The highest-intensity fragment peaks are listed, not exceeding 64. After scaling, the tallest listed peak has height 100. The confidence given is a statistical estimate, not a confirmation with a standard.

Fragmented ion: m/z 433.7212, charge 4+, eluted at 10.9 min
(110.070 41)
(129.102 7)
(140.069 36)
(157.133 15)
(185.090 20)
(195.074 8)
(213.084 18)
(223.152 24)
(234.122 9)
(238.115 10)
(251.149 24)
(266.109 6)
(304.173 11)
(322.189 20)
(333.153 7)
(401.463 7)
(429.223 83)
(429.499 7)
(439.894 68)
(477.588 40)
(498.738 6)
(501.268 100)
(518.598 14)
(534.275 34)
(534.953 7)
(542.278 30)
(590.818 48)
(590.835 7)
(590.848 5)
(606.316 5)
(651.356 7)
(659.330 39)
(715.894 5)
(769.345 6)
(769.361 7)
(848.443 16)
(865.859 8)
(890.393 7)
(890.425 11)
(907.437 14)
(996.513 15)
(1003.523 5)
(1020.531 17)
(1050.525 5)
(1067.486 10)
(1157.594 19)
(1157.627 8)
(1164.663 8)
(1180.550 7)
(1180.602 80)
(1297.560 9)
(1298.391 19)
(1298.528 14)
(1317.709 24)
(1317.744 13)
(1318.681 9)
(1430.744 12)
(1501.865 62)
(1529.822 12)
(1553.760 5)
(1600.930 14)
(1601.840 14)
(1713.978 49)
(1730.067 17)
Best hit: ETALHLAARYSRSDAA
Assignment confidence: 99%
Modifications: none; Precursor mass error: -8.2 ppm; Share of listed intensity explained: 57%; Backbone bonds with an ion: 8 of 15; From protein: Neurogenic locus notch homolog protein 1 (NOTCH1, P46531); Position in protein: 1929-1944; Species: Homo sapiens; Order not shown by the fragments: A8-R9, Y10-A16
Assigned peaks:
110.070 → imm H
213.084 → b2-H2O
223.152 → int. LH-CO
251.149 → int. LH
322.189 → int. ALH
401.463 → y15++++
429.223 → precursor-H2O++++
439.894 → y12+++
477.588 → y13+++
498.738 → y9++
501.268 → y14+++
534.275 → y10++
534.953 → y15+++
590.818 → y11++
659.330 → y12++
715.894 → y13++
769.345 → y7
907.437 → y8-H2O
996.513 → y9
1050.525 → y10-NH3
1067.486 → y10
1180.602 → y11
1317.709 → y12
1430.744 → y13
1553.760 → b14-H2O

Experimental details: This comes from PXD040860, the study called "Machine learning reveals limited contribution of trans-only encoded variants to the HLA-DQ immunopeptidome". The specimen is from Homo sapiens. The sample: run type: fraction series; strain: IHW09060; material: HLA-homozygous B lymphoblastoid cells; medium: RPMI with 15% fetal bovine serum and sodium pyruvate; extract: HLA-DQ-bound peptides (SPVL3 antibody affinity eluate); fraction: RP-HPLC fraction 19. Proteolytic digestion was not part of the sample preparation. Acquisition was done on TripleTOF 5600.